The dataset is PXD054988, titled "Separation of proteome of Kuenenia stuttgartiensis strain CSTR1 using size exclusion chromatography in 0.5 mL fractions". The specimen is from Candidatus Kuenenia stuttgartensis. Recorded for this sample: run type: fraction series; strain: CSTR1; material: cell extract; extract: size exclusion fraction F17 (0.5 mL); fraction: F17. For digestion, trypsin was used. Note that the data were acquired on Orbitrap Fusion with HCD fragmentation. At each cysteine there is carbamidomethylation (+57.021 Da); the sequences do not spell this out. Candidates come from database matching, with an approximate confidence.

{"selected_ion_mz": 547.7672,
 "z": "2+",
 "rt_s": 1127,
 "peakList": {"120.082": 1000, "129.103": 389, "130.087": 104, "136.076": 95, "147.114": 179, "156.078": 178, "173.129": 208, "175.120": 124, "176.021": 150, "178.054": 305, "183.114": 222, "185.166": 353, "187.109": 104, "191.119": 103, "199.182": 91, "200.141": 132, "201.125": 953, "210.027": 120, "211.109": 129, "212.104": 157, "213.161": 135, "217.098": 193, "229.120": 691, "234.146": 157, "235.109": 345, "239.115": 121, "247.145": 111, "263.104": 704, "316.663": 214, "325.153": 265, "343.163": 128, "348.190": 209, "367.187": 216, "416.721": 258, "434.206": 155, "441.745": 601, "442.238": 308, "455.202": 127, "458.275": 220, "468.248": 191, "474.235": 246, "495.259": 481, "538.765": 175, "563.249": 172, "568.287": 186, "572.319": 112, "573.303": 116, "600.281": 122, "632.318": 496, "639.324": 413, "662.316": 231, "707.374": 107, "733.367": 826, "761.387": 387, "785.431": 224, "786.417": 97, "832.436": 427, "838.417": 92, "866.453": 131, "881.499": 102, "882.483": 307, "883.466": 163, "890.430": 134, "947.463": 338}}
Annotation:
y1 +K: 147.114
y2 +S: 234.146
y3 +N: 348.190
y4 +F: 495.259
y5 +H: 632.318
y5²⁺: 316.663
y6 +T: 733.367
y6²⁺: 367.187
y7 +V: 832.436
y7²⁺: 416.721
y8 +D: 947.463
y8²⁺: 474.235
b2 +FD: 263.104
b5 +VTH: 600.281
y1-H2O: 129.103
y1-NH3: 130.087
a2: 235.109
parent-H2O²⁺: 538.765
immonium F: 120.082
Putative IDs:
* FDVTHFNSK (confidence 99%)
PTMs: none; Theoretical neutral mass: 1093.5193 Da; Precursor mass error: +0.5 ppm; Cleavages seen: 8 of 8; From protein: 3-oxoacyl-(Acyl-carrier-protein) synthase, KASII (KsCSTR_20960, A0A6G7GPN6); Location: 41-49; Peptide ends: one end was not made by the enzyme; Stretches of unproven order: none